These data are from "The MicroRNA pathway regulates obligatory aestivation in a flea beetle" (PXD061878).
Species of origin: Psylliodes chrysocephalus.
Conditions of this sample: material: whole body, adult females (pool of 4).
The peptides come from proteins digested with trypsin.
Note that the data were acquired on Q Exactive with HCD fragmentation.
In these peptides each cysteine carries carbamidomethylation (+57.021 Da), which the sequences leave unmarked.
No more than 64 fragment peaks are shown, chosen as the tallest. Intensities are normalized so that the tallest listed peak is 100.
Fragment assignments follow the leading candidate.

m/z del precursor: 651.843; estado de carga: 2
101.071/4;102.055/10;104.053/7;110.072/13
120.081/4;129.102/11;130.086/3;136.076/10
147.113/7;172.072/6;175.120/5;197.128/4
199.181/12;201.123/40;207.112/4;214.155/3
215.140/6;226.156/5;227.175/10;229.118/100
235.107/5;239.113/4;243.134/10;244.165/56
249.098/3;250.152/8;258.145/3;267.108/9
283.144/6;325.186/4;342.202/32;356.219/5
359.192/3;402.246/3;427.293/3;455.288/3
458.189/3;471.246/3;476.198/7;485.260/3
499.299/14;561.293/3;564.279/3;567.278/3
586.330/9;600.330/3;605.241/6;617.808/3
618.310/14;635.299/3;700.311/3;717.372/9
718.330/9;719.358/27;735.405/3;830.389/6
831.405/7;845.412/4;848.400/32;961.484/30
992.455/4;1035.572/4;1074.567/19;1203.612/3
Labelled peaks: 102.055 is Imm-E; 129.102 is y1-H2O; 130.086 is y1-NH3; 147.113 is y1; 199.181 is IL-CO internal; 201.123 is a2; 215.140 is EI-CO internal; 226.156 is y2-H2O; 227.175 is IL internal; 229.118 is b2; 243.134 is EI internal; 244.165 is y2; 342.202 is b3; 356.219 is EIL internal; 359.192 is y3; 427.293 is a4; 455.288 is b4; 485.260 is EILE internal; 561.293 is y5; 618.310 is y6; 719.358 is y7; 830.389 is y8-H2O; 848.400 is y8; 961.484 is y9; 1074.567 is y10; 1203.612 is y11
Leading candidate: VEILETGTTDPK
Match confidence: high, 99%
PTMs: none | Explained intensity: 69% | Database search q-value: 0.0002 | Organism: Psylliodes chrysocephalus | Neutral mass: 1301.671 Da | Stretches of unproven order: none